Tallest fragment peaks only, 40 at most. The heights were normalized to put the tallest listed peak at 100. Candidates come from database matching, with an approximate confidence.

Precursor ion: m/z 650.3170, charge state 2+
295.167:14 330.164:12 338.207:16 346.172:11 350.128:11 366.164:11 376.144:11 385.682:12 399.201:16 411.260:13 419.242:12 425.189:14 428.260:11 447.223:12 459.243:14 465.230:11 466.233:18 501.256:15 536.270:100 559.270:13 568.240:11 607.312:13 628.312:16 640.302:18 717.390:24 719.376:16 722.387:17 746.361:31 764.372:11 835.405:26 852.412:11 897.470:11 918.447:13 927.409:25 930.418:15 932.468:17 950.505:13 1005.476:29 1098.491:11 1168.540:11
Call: VTYTPMAPGSYL
Confidence: very high, 99%
PTMs: none | Chemical formula: C60H90N12O18S | Theoretical neutral mass: 1298.6217 Da | Intensity explained: 38% | Bonds covered: 6 of 11 | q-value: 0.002 | Source protein: Filamin-A (FLNA, P21333) | Residues: 2485-2496 | Precursor neutral mass: 1298.619 Da | Order taken from the database: V1-T4, P5-M6, P8-G9
Peak labels: 295.167 y2 | 536.270 y5 | 607.312 y6 | 835.405 y8 | 764.372 b7 | 918.447 b9 | 1005.476 b10 | 1168.540 b11 | 447.223 b4-H2O | 746.361 b7-H2O

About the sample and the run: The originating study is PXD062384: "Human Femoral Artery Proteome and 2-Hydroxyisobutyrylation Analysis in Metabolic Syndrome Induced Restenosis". Sample species: Homo sapiens. For digestion, trypsin was used. The experiment used timsTOF Pro as its mass spectrometer. Fragment peaks have been charge-reduced to 1+ wherever their charge could be determined.